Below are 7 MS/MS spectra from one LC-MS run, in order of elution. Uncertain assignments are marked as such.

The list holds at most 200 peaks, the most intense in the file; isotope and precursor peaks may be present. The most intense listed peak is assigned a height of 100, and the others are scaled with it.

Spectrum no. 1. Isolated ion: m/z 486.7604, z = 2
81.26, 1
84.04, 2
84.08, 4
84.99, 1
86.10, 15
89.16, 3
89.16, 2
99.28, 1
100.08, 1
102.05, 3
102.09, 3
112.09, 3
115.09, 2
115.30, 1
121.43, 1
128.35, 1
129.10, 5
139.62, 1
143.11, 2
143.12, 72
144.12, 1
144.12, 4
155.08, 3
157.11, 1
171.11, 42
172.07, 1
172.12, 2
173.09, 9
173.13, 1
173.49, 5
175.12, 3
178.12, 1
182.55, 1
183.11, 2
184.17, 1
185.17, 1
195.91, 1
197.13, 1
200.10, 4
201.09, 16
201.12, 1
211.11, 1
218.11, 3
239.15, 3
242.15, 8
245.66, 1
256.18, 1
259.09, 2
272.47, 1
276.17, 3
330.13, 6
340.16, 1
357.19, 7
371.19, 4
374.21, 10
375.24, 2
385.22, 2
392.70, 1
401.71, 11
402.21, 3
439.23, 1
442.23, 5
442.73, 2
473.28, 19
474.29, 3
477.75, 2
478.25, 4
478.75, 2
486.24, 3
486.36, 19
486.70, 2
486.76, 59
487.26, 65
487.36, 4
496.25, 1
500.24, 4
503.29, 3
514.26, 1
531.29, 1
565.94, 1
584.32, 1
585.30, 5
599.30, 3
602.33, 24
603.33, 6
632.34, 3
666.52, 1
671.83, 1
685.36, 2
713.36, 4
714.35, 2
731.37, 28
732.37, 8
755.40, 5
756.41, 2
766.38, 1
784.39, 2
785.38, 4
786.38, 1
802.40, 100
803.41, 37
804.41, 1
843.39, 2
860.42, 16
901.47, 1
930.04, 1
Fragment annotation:
802.40 y7
143.12 a2
487.26 precursor++ isotope
486.76 precursor++
171.11 b2
803.41 y7 isotope
731.37 y6
602.33 y5
473.28 y4
201.09 y2-NH3
401.71 y7++
374.21 y3
242.15 b3
732.37 y6 isotope
357.19 y3-NH3
603.33 y5 isotope
330.13 internal AEE
585.30 y5-NH3
755.40 b7
442.23 b8++
478.25 precursor-NH3++
785.38 y7-NH3
371.19 b4
144.12 a2 isotope
500.24 b5
200.10 y2-H2O
713.36 y6-H2O
218.11 y2
102.05 immonium E
402.21 y7++ isotope
112.09 immonium R-NH3
474.29 y4 isotope
599.30 b6
478.75 precursor-NH3++ isotope
385.22 internal EVR
784.39 y7-H2O
477.75 precursor-H2O++
172.12 b2 isotope
84.04 immonium E-H2O
259.09 internal EE
756.41 b7 isotope
442.73 b8++ isotope
256.18 internal VR
786.38 y7-NH3 isotope
514.26 internal EEVR
584.32 y5-H2O
901.47 y8
392.70 y7-H2O++
804.41 y7 2nd isotope
Best match: AVAEEVRQA
How sure: almost certain
Source protein: Filamin-binding LIM protein 1 (FBLIM1, Q8WUP2)

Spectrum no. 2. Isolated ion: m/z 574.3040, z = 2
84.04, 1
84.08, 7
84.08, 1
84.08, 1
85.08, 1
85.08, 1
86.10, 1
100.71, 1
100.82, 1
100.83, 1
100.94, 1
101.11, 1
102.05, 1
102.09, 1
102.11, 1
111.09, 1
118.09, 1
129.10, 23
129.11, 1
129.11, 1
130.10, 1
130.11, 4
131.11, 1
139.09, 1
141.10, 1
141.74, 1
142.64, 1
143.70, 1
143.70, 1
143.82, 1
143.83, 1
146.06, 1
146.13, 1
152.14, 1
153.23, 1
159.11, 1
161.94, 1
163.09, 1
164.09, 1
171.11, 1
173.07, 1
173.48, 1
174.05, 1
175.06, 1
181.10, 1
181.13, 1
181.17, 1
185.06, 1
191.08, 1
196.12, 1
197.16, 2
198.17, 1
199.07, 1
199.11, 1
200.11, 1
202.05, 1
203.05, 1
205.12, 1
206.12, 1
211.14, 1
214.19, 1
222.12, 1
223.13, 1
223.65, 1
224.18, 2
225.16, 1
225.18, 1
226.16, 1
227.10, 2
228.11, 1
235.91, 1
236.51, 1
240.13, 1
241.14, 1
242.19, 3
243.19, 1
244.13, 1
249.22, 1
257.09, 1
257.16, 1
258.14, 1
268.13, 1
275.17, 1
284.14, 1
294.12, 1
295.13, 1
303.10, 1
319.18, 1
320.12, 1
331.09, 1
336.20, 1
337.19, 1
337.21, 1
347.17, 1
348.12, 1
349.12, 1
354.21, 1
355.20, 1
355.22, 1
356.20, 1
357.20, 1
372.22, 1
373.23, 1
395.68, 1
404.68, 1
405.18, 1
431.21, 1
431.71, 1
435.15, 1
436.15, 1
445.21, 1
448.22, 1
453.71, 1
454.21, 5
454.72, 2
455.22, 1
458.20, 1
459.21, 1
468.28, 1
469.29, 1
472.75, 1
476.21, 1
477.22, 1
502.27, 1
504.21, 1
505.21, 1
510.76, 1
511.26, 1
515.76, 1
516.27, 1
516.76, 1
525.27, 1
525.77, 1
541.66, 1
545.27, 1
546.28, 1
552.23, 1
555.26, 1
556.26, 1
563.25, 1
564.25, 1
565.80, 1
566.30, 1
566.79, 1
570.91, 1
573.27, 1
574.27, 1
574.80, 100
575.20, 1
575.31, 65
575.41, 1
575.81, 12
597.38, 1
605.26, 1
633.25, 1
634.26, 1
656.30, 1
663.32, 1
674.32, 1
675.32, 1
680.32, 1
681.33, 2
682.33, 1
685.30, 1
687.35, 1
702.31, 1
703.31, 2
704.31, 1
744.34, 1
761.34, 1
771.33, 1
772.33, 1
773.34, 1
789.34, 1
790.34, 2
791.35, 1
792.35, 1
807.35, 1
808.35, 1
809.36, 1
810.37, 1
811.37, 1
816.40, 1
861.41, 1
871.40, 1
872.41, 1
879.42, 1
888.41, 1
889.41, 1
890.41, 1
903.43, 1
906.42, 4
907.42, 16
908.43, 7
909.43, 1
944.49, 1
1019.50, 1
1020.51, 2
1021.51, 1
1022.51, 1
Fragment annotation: no ion series assigned
Best match: not identified

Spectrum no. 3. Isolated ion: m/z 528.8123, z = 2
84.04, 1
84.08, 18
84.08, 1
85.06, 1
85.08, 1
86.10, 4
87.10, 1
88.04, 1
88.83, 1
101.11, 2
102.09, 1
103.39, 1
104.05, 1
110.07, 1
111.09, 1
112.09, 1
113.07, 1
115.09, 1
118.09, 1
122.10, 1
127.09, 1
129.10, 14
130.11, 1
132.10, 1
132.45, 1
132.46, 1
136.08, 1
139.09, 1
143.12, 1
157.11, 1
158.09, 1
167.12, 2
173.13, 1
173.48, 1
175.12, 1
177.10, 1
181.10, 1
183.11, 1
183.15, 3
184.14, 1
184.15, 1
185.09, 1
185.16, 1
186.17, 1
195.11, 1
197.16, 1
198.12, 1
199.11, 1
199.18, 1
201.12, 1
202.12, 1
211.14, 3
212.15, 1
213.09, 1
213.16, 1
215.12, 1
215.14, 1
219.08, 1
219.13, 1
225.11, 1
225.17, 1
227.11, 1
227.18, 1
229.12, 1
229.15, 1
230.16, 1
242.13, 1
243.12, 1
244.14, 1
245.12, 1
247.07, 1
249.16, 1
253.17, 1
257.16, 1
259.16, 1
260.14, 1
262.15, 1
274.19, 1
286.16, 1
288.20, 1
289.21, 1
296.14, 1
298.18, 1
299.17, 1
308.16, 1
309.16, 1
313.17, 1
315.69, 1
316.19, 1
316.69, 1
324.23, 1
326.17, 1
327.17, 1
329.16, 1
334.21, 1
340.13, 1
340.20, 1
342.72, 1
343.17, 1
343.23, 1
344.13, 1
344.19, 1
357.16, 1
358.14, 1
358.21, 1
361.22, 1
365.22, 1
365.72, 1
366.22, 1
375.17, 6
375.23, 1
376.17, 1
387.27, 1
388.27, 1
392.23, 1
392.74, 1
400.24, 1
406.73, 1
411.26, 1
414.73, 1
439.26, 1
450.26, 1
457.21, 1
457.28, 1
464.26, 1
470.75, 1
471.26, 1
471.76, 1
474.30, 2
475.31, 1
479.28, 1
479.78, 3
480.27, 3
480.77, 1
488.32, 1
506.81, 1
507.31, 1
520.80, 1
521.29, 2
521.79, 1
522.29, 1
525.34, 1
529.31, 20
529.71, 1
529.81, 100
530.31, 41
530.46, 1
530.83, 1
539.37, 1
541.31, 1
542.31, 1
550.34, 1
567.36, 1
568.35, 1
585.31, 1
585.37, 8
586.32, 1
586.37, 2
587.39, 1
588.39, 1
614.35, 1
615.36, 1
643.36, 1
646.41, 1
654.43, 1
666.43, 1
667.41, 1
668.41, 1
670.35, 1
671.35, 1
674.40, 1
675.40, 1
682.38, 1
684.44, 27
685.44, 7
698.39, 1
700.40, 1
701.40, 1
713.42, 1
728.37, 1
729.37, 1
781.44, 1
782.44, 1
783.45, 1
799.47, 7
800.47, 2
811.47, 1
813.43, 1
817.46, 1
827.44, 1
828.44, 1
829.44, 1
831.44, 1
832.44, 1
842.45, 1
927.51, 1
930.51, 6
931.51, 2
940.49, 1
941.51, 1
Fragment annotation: no ion series assigned
Best match: unknown
Seems to contain ions of: KMDPIISRV, charge 2, m/z 529.81; its peaks: y1 118.09, b2 260.14, y2 274.19, y3 361.22, b3 375.17, y4 474.30, y5 587.39, y6 684.44, b6 698.39, y7 799.47, y8 930.51

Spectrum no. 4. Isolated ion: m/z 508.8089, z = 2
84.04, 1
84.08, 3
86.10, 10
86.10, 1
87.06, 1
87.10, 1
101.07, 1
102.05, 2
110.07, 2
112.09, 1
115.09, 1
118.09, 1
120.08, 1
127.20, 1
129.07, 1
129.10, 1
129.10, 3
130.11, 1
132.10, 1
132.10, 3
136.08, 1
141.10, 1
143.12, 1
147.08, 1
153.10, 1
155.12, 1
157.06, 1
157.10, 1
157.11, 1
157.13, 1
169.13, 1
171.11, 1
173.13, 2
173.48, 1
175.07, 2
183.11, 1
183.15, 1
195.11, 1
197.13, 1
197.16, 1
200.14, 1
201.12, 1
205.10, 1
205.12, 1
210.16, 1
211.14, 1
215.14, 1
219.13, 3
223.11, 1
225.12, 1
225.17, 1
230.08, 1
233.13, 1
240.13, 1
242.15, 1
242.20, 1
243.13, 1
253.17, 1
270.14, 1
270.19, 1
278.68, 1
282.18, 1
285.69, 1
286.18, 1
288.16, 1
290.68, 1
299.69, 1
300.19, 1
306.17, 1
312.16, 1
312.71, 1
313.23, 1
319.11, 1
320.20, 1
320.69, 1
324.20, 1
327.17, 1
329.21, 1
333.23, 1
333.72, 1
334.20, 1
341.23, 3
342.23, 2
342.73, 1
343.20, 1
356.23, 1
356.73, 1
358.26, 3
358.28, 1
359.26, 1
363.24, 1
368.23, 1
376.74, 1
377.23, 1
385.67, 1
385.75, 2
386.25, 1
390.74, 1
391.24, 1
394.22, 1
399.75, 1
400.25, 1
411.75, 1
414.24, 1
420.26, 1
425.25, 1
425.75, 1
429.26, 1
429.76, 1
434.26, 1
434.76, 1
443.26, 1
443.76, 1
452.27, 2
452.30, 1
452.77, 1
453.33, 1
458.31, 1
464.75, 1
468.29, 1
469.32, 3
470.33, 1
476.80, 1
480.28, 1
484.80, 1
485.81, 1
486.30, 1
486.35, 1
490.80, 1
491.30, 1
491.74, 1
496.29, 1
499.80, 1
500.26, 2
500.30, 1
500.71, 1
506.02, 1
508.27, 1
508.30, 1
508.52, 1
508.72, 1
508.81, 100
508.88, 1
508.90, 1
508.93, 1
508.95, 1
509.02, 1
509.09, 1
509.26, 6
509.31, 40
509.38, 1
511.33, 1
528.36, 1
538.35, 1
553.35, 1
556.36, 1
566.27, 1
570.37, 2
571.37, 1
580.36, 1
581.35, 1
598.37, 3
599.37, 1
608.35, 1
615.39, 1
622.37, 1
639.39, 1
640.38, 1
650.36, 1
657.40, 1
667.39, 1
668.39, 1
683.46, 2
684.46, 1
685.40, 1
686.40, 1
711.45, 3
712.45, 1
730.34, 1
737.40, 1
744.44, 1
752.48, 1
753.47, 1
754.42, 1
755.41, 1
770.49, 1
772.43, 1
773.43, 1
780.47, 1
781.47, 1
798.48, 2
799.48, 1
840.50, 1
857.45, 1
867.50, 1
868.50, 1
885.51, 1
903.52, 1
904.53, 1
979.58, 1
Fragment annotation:
508.81 precursor++
86.10 immonium L/I
84.08 immonium K-NH3
598.37 b5
132.10 y1
219.13 y2
341.23 b3
469.32 b4
711.45 b6
570.37 a5
683.46 a6
175.07 internal SS
798.48 b7
102.05 immonium E
499.80 precursor-H2O++
780.47 b7-H2O
290.68 b5-H2O++
390.74 b7-H2O++
201.12 y2-H2O
399.75 b7++
356.23 b6++
580.36 b5-H2O
313.23 a3
443.26 b8++
253.17 b2-NH3
147.08 internal SS-CO
84.04 immonium E-H2O
452.30 b4-NH3
712.45 b6 isotope
112.09 immonium R-NH3
434.26 b8-H2O++
215.14 internal EL-CO
770.49 a7
599.37 b5 isotope
270.19 b2
299.69 b5++
867.50 b8-H2O
781.47 b7-H2O isotope
470.33 b4 isotope
306.17 y3
571.37 a5 isotope
684.46 a6 isotope
799.48 b7 isotope
243.13 internal EL
242.20 a2
391.24 b7-H2O++ isotope
400.25 b7++ isotope
87.10 immonium L/I isotope
868.50 b8-H2O isotope
288.16 y3-H2O
885.51 b8
200.14 internal AK
157.06 internal SS-H2O
324.20 b3-NH3
356.73 b6++ isotope
443.76 b8++ isotope
225.12 internal EL-H2O
300.19 b5++ isotope
434.76 b8-H2O++ isotope
Best match: RLAKELSSL
How sure: highly likely
Source protein: Meiotic nuclear division protein 1 homolog (MND1, Q9BWT6)

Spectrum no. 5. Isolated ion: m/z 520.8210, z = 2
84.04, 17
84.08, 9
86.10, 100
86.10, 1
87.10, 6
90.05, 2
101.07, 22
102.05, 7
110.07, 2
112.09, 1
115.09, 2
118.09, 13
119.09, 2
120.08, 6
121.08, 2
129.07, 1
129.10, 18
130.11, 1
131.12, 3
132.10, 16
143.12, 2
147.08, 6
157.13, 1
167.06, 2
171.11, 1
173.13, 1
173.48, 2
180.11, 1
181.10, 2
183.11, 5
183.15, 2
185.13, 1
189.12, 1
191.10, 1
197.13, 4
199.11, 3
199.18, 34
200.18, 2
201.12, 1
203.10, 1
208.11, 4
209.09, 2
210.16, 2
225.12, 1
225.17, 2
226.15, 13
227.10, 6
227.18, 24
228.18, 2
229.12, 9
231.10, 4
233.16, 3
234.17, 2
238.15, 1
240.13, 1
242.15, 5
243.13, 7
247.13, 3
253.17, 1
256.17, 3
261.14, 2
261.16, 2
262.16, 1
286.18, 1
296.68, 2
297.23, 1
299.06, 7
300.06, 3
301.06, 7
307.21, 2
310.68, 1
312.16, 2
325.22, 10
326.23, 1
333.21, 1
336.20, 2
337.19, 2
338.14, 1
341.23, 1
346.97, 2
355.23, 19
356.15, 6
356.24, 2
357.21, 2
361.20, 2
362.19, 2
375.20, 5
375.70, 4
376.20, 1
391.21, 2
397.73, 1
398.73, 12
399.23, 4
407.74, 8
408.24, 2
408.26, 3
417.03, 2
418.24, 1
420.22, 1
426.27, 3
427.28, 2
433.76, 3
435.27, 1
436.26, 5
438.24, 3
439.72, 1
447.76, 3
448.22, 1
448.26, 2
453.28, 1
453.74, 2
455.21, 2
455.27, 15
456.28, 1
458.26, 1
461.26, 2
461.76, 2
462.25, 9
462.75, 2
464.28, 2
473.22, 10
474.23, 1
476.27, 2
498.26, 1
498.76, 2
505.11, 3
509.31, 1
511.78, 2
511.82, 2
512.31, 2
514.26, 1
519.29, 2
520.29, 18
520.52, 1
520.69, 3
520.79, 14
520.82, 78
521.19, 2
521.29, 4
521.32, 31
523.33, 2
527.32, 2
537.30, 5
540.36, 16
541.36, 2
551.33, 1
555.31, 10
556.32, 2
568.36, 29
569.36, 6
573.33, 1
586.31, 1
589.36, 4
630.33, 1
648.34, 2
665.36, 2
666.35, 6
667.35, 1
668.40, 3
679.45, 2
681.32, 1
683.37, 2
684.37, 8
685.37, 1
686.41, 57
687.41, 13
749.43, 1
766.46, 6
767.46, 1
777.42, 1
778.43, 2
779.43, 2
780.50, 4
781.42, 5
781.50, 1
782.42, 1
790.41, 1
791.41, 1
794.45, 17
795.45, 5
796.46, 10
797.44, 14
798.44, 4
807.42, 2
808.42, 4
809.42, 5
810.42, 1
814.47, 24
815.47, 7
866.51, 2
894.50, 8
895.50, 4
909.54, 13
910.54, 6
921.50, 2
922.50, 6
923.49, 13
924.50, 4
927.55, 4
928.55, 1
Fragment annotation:
86.10 immonium L/I
520.82 precursor++
686.41 y6
199.18 a2
521.32 precursor++ isotope
227.18 b2
814.47 y7
101.07 immonium Q
355.23 b3
84.04 immonium E-H2O
132.10 y1
455.27 b8++
797.44 y7-NH3
226.15 internal PK
687.41 y6 isotope
909.54 b8
398.73 y7-H2O++
796.46 y7-H2O
325.22 internal PKV
555.31 internal PKVTE
84.08 immonium K-NH3
407.74 y7++
815.47 y7 isotope
243.13 y2-H2O
102.05 immonium E
87.10 immonium L/I isotope
910.54 b8 isotope
183.11 internal VT-H2O
242.15 internal LQ
927.55 y8
589.36 y5
798.44 y7-NH3 isotope
780.50 b7
399.23 y7-H2O++ isotope
231.10 internal TE
668.40 y6-H2O
426.27 internal PKVT
464.28 y8++
511.82 precursor-H2O++
200.18 a2 isotope
408.24 y7++ isotope
261.14 y2
679.45 b6
461.26 y4
356.24 b3 isotope
512.31 precursor-NH3++
556.32 internal PKVTE isotope
228.18 b2 isotope
362.19 y3
427.28 internal PKVT isotope
203.10 internal TE-CO
286.18 y5-H2O++
458.26 internal KVTE
201.12 internal VT
326.23 internal PKV isotope
453.28 internal QPKV
928.55 y8 isotope
173.13 internal VT-CO
781.50 b7 isotope
Best match: ILQPKVTEI
How sure: almost certain
Source protein: TBC1 domain family member 22A (TBC1D22A, Q8WUA7)

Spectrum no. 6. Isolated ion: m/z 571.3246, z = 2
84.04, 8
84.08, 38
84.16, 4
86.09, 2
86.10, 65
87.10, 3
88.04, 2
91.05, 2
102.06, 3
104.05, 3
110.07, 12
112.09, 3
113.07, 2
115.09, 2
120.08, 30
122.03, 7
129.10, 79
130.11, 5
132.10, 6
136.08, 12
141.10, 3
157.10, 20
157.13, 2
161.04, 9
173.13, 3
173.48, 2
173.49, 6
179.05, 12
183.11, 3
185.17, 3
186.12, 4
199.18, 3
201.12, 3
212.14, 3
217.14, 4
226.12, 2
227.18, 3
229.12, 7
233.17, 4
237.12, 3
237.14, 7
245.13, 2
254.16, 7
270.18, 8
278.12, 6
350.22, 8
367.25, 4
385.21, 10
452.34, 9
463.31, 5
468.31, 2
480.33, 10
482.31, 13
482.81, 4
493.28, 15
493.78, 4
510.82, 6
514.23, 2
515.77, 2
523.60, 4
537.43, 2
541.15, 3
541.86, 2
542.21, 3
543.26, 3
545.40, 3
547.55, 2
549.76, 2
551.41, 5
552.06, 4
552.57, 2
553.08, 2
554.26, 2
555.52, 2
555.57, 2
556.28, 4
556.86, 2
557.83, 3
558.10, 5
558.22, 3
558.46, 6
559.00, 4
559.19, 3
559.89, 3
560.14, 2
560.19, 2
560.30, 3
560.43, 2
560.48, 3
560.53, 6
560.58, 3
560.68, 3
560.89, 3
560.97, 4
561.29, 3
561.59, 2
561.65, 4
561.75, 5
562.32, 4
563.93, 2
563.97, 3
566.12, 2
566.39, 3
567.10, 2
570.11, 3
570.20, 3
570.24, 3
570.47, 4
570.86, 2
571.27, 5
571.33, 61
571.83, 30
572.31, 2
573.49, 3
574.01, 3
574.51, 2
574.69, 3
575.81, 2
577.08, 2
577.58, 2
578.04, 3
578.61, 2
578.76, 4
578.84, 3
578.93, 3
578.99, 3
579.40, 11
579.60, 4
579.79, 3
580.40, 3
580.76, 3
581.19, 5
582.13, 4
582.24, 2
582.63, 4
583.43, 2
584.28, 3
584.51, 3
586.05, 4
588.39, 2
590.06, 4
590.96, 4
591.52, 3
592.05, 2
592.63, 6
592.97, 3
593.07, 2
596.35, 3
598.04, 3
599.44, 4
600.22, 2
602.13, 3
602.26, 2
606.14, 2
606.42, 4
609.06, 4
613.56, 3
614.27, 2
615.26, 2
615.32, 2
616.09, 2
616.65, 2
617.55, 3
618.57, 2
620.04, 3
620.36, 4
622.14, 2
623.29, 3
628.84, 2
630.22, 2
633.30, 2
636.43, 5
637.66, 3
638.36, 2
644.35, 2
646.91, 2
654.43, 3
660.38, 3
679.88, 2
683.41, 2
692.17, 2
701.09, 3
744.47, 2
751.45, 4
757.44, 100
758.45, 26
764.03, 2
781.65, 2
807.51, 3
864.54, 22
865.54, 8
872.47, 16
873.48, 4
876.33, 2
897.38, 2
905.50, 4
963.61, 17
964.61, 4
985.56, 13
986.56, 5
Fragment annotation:
757.44 y7
129.10 a2
86.10 immonium L/I
571.33 precursor++
571.83 precursor++ isotope
758.45 y7 isotope
864.54 b8
157.10 b2
963.61 b9
872.47 y8
493.28 y9++
985.56 y9
482.31 b9++
179.05 y2
579.40 internal PRLLV
480.33 internal PRLL
385.21 b4
161.04 y2-H2O
865.54 b8 isotope
270.18 b3
254.16 internal PR
122.03 y1
229.12 internal LD
510.82 b10++
278.12 y3
986.56 y9 isotope
636.43 internal PRLLVG
130.11 a2 isotope
964.61 b9 isotope
562.32 precursor-H2O++
751.45 b7
493.78 y9++ isotope
367.25 internal PRL
482.81 b9++ isotope
873.48 y8 isotope
620.36 b6-H2O
87.10 immonium L/I isotope
580.40 internal PRLLV isotope
199.18 internal LL-CO
201.12 internal LD-CO
112.09 immonium R-NH3
227.18 internal LL
88.04 immonium D
638.36 b6
Best match: GVLDPRLLVGC
How sure: highly likely
Source protein: UbiA prenyltransferase domain-containing protein 1 (UBIAD1, Q9Y5Z9)

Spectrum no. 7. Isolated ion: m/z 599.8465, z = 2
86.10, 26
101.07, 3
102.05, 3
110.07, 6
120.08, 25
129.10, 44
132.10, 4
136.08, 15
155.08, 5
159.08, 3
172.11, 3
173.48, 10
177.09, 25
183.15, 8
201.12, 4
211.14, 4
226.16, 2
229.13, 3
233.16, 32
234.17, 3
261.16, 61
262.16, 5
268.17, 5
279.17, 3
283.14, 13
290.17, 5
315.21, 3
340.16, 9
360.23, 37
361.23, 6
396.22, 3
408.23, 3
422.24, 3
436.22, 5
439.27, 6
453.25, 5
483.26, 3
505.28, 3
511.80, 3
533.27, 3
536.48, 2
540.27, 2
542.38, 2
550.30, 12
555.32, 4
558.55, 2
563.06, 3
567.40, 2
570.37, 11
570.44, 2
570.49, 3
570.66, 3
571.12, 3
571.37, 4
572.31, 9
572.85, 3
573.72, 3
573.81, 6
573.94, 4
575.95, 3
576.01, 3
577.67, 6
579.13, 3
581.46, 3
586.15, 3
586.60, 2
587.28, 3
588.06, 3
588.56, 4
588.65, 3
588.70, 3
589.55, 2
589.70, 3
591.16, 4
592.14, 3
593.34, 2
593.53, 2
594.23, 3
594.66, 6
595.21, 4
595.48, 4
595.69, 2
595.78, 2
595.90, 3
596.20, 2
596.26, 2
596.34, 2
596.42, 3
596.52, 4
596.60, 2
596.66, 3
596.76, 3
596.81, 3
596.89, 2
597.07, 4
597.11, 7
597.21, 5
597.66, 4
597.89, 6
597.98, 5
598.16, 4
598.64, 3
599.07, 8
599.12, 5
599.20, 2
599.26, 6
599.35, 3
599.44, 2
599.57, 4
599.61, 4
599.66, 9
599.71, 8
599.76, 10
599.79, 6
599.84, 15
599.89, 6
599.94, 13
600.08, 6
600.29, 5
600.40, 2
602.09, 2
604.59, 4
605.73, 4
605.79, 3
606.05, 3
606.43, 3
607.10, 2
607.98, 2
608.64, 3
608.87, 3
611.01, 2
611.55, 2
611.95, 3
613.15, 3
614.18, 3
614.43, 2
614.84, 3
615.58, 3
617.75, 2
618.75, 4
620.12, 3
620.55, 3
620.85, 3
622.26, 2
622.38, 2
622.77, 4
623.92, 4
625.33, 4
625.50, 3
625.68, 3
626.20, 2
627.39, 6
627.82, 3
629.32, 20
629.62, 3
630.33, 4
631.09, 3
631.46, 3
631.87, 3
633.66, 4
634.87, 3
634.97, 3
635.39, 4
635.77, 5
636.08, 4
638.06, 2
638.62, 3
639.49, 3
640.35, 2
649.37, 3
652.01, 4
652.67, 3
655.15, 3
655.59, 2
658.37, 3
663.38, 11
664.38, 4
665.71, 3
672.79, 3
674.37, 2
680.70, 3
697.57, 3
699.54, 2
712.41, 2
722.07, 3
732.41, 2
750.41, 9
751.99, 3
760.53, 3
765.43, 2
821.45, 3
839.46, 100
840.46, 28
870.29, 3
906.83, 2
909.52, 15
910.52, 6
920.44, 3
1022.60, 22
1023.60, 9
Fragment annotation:
839.46 y9
261.16 b2
360.23 b3
233.16 a2
840.46 y9 isotope
86.10 immonium L/I
120.08 immonium F
177.09 y2
1022.60 b10
629.32 y7
909.52 b9
599.84 precursor++
283.14 internal PGQ
550.30 internal PLGPGQ
570.37 b5
1023.60 b10 isotope
572.31 y6
340.16 internal GPGQ
183.15 internal PL-CO
361.23 b3 isotope
627.39 b6
910.52 b9 isotope
439.27 b4-H2O
155.08 internal GP
262.16 b2 isotope
290.17 y3
268.17 internal PLG
630.33 y7 isotope
201.12 internal IS
211.14 internal PL
101.07 immonium Q
159.08 y2-H2O
483.26 internal PGQIS
422.24 internal PLGPG
821.45 y9-H2O
234.17 a2 isotope
396.22 internal PGQI
Best match: FLVPLGPGQISA
How sure: highly likely
Source protein: Latent-transforming growth factor beta-binding protein 3 (LTBP3, Q9NS15)

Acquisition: The sample was taken from Homo sapiens. Sample conditions: run type: fraction series; strain: SK-N-MC expressing HLA-A*02:01; material: cells; health: Ewing sarcoma; treatment: interferon gamma; dose: 100 IU/mL; time: 24 h; extract: HLA class I peptides (bb7.2 immunoprecipitation); fraction: 8. The peptides under study were measured in the absence of a protease digestion step. MS instrument: Orbitrap Fusion | fragmentation: HCD.